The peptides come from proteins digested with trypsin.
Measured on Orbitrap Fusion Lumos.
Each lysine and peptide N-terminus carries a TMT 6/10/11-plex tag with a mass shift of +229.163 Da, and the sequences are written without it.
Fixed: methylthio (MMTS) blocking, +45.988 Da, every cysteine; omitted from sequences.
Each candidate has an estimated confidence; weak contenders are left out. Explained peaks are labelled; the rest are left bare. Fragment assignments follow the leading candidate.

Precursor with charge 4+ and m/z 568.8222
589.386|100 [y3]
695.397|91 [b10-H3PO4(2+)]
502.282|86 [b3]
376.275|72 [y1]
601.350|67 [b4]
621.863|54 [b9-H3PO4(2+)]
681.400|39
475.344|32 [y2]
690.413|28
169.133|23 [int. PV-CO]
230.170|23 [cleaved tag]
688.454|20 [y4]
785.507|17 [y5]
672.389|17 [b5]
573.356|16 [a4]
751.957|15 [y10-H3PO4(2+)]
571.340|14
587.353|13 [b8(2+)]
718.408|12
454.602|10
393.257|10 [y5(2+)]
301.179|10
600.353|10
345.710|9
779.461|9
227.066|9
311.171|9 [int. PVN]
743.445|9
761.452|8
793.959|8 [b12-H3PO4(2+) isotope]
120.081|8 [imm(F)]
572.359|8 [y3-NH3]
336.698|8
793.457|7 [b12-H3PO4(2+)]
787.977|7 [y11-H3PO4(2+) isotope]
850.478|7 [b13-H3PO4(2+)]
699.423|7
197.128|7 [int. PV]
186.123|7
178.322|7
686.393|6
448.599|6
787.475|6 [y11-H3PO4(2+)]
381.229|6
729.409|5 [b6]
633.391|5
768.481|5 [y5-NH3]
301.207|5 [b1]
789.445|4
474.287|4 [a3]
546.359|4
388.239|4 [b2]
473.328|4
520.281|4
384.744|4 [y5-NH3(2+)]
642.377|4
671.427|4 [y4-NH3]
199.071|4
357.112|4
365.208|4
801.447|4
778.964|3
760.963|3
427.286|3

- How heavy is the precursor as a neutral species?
  2271.260 Da [(m/z − 1.00728) × 4].

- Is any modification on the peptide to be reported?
  Yes, it bears phosphorylation on S9.

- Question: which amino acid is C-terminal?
  K = lysine.

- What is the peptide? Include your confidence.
  ASNVAGSKS(+79.97)FPVNVK
Posterior probability: 0.95

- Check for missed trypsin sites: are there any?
  1 altogether: after K8.